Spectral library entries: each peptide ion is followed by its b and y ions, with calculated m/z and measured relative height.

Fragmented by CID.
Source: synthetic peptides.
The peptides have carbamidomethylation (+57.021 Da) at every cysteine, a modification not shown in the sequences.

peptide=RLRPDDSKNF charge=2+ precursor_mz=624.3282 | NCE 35
270.192	4	b2
280.129	12	y2
319.690	32	b5^2
377.204	50	b6^2
408.224	14	y3
411.685	2	y7^2
420.720	5	b7^2
426.294	30	b3
484.767	84	b8^2
495.256	82	y4
523.346	5	b4
541.789	100	b9^2
610.283	59	y5
638.373	68	b5
753.400	70	b6
822.363	32	y7
1091.548	4	y9

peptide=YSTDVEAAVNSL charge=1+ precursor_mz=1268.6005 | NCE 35
467.177	3	b4
503.282	1	y5
566.246	4	b5
574.320	7	y6
695.288	8	b6
703.362	12	y7
766.325	19	b7
802.430	6	y8
837.362	62	b8
917.457	1	y9
936.431	100	b9
1018.505	2	y10
1050.474	45	b10
1105.537	1	y11
1137.506	74	b11

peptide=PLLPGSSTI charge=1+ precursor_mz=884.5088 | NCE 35
478.302	1	b5
561.288	100	y6
565.334	4	b6
652.366	4	b7
674.372	21	y7
753.414	5	b8

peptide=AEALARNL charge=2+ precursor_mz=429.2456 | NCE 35
132.102	2	y1
201.087	52	b2
246.145	9	y2
272.124	35	b3
306.677	1	b6^2
329.206	10	y6^2
363.698	16	b7^2
385.208	36	b4
393.727	3	y7^2
402.246	20	y3
456.245	9	b5
473.283	77	y4
586.367	38	y5
612.346	19	b6
657.404	100	y6
726.389	10	b7

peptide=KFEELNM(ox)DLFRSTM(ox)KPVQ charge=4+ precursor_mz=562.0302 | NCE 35
276.171	2	b2
324.174	2	b5^2
343.198	2	y3
360.191	1	y6^2
381.195	6	b6^2
405.213	7	b3
408.225	5	y10^3
446.568	12	y11^3
454.713	51	b7^2
471.293	2	y4
480.571	3	b11^3
481.758	14	y8^2
495.579	37	y12^3
512.226	18	b8^2
534.256	57	b4
543.264	5	b13^3
555.292	55	y9^2
568.768	4	b9^2
571.288	8	y14^3
611.834	54	y10^2
614.303	6	y15^3
618.328	6	y5
642.302	2	b10^2
647.340	18	b5
657.317	4	y16^3
669.348	100	y11^2
700.348	17	b17^3
706.340	7	y17^3
719.376	1	y6
720.353	2	b11^2
742.865	33	y12^2
761.383	15	b6
763.869	2	b12^2
799.887	7	y13^2
806.408	2	y7
908.418	1	b7
1023.445	5	b8

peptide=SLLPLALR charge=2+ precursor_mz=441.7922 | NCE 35
201.123	47	b2
285.192	28	y5^2
288.203	2	y2
314.207	59	b3
341.734	58	y6^2
359.240	3	y3
472.324	3	y4
524.344	1	b5
569.377	100	y5
595.381	1	b6
682.461	45	y6

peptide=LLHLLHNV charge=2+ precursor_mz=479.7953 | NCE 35
227.175	5	b2
232.129	7	y2
364.234	25	b3
366.711	100	y6^2
369.188	8	y3
421.256	30	b7^2
423.253	11	y7^2
590.402	6	b5
595.356	18	y5
727.461	12	b6
732.415	18	y6
841.504	2	b7

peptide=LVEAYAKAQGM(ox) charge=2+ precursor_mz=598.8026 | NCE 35
213.160	24	b2
223.075	33	y2
342.202	18	b3
351.133	7	y3
388.221	4	b7^2
392.687	6	y7^2
413.239	28	b4
422.170	22	y4
423.740	2	b8^2
428.205	5	y8^2
487.769	5	b9^2
492.726	41	y9^2
516.280	12	b10^2
542.261	9	y10^2
550.265	67	y5
576.303	51	b5
621.302	100	y6
647.340	39	b6
775.435	20	b7
784.366	99	y7
846.472	20	b8
855.403	48	y8
974.531	89	b9
984.445	76	y9
1031.552	99	b10
1083.514	1	y10

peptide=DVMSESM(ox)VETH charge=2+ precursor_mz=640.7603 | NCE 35
215.103	8	b2
257.124	4	y2
346.143	11	b3
386.167	19	y3
424.676	3	y7^2
433.175	8	b4
468.192	11	y8^2
485.235	19	y4
533.713	100	y9^2
562.218	17	b5
583.247	29	y10^2
632.271	93	y5
649.250	3	b6
719.303	40	y6
796.285	11	b7
848.345	18	y7
895.354	18	b8
935.378	56	y8
1024.396	7	b9
1066.418	17	y9
1125.444	12	b10

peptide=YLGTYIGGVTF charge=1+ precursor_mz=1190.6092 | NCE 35
435.224	4	b4
593.329	27	y6
598.287	12	b5
711.371	35	b6
756.393	15	y7
768.393	8	b7
825.414	15	b8
914.462	15	y9
924.483	100	b9
1025.530	58	b10